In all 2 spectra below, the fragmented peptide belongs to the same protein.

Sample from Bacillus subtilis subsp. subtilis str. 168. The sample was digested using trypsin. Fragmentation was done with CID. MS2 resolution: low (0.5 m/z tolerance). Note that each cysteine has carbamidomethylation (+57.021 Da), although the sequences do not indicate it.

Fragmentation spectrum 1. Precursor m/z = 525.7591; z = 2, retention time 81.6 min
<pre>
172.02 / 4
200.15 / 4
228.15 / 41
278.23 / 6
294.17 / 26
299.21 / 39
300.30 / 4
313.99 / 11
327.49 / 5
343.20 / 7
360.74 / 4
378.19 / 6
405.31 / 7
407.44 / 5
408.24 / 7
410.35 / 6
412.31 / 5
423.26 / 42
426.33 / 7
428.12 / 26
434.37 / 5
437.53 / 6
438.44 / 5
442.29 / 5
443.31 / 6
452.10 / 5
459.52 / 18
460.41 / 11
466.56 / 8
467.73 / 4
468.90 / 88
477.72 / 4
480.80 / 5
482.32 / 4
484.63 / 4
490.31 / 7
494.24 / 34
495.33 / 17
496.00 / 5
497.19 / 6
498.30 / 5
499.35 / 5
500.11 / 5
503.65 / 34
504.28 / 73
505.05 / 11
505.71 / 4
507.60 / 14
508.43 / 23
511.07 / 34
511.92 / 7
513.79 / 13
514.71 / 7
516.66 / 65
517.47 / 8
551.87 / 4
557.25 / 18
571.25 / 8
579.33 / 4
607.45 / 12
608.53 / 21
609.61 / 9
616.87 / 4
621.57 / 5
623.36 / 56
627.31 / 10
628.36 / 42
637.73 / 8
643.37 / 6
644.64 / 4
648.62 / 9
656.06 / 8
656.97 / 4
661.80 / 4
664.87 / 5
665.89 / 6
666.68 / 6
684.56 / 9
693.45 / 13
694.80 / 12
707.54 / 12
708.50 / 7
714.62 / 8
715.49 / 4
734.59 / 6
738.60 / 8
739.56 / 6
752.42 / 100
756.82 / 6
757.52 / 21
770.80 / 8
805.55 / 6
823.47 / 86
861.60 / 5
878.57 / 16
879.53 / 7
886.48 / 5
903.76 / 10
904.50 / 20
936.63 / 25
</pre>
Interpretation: [Carbamyl]-ALAEEAEFK (fairly high, 90%)
Peak annotations: a2 (200.15); b2 (228.15); y2 (294.17); b3 (299.21); y3 (423.26); b4 (428.12); y8^2 (468.90); y4 (494.24); prec-18^2 (516.66); b5 (557.25); y5 (623.36); b6 (628.36); y6 (752.42); b7 (757.52); y7 (823.47); b8-18 (886.48); b8 (904.50); y8 (936.63)

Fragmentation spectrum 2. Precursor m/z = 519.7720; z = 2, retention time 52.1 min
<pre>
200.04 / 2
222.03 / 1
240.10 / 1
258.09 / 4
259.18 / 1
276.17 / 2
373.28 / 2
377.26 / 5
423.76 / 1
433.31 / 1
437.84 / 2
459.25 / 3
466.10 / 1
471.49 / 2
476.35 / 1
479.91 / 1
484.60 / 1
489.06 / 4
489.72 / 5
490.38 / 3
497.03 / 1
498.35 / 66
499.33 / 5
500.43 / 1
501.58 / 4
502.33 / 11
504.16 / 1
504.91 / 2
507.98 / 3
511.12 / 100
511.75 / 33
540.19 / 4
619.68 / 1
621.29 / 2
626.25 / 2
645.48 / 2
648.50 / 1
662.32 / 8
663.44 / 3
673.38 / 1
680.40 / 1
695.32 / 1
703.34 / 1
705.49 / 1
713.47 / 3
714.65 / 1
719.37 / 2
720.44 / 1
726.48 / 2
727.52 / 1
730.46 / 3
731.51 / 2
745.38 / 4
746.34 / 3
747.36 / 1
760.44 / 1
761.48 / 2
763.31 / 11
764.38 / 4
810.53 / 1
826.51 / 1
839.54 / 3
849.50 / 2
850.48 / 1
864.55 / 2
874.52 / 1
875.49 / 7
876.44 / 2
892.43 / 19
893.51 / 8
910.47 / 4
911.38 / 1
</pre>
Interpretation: [Carbamyl]-RIWYTEK (fairly high, 85%)
Peak annotations: y2-18 (258.09); y3 (377.26); prec-18^2 (511.12); prec-17^2 (511.75); y4 (540.19); b4 (662.32); b4 13C (663.44); y5 (726.48); y5 13C (727.52); b5-18 (745.38); b5 (763.31); b5 13C (764.38); y6 (839.54); b6-17 (875.49); b6-17 13C (876.44); b6 (892.43); b6 13C (893.51)

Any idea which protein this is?
Surfactin synthase subunit 1 (srfAA, P27206).